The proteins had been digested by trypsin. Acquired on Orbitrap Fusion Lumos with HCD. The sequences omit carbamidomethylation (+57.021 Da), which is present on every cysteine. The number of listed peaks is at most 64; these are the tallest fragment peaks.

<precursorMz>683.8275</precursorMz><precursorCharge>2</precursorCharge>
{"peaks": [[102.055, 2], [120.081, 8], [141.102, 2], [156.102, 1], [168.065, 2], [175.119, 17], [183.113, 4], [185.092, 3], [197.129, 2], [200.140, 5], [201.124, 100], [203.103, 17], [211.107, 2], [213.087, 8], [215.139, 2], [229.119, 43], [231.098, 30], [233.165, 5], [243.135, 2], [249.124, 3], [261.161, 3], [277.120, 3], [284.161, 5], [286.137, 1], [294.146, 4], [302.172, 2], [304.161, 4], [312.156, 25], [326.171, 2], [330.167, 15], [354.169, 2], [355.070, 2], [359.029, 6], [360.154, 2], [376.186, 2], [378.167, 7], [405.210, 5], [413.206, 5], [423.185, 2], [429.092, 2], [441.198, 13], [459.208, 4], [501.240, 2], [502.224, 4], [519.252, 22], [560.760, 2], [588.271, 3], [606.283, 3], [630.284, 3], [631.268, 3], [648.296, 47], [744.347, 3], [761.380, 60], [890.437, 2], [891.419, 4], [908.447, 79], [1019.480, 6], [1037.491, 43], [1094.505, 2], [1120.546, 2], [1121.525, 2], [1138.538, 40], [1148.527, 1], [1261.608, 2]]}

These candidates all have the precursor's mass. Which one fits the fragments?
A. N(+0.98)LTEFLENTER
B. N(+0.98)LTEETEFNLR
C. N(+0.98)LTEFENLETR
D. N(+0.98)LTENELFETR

Choose A, N(+0.98)LTEFLENTER.

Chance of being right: 0.99
Ions assigned: 201.12 [a2]; 908.45 [y7]; 761.38 [y6]; 648.30 [y5]; 229.12 [b2]; 1037.49 [y8]; 1138.54 [y9]; 231.10 [TE internal]; 312.16 [b3-H2O]; 519.25 [y4]; 203.10 [TE-CO internal]; 175.12 [y1]; 330.17 [b3]; 441.20 [b4-H2O]; 213.09 [TE-H2O internal]; 120.08 [Imm-F]; 378.17 [TEF internal]; 1019.48 [y8-H2O]; 405.21 [y3]; 233.17 [FL-CO internal]; 459.21 [b4]; 502.22 [y4-NH3]; 891.42 [y7-NH3]; 304.16 [y2]; 249.12 [EF-CO internal]; 588.27 [b5-H2O]; 261.16 [FL internal]; 277.12 [EF internal]; 606.28 [b5]; 744.35 [y6-NH3]; 630.28 [y5-H2O]; 631.27 [y5-NH3]; 501.24 [y4-H2O]; 102.06 [Imm-E]; 890.44 [y7-H2O]; 215.14 [LT internal]; 360.15 [TEF-H2O internal]; 302.17 [a3]; 243.14 [LE internal]; 211.11 [b2-H2O]; 197.13 [LT-H2O internal]